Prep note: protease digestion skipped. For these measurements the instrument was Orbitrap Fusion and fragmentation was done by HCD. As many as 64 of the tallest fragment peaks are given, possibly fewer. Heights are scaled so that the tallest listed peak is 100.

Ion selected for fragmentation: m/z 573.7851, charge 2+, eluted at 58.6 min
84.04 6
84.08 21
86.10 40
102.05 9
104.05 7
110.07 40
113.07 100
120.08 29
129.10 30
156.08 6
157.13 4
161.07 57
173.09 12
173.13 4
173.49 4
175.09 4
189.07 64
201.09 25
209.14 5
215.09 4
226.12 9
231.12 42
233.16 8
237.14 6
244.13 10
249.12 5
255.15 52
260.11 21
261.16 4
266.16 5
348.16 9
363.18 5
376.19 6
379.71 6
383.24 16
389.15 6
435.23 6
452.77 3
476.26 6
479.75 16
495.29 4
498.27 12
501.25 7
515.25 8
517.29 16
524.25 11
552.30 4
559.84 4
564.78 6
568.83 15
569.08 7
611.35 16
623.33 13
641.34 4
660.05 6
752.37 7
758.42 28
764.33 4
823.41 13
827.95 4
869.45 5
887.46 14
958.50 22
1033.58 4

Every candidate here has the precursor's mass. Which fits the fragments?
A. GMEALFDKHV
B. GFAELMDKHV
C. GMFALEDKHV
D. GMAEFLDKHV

Best fit: D

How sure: 99%
Explained peaks: 84.04 is imm(E-H2O), 84.08 is imm(K-NH3), 86.10 is imm(L/I), 102.05 is imm(E), 104.05 is imm(M), 110.07 is imm(H), 120.08 is imm(F), 161.07 is a2, 173.09 is internal AE-CO, 189.07 is b2, 201.09 is internal AE, 233.16 is internal FL-CO, 237.14 is y2-H2O, 244.13 is internal DK, 255.15 is y2, 260.11 is b3, 261.16 is internal FL, 266.16 is internal KH, 348.16 is internal AEF, 376.19 is internal FLD, 379.71 is y6^2, 383.24 is y3, 389.15 is b4, 435.23 is y7-H2O^2, 479.75 is y8^2, 498.27 is y4, 515.25 is b9^2, 564.78 is prec-H2O^2, 611.35 is y5, 758.42 is y6, 764.33 is b7, 869.45 is y7-H2O, 887.46 is y7, 958.50 is y8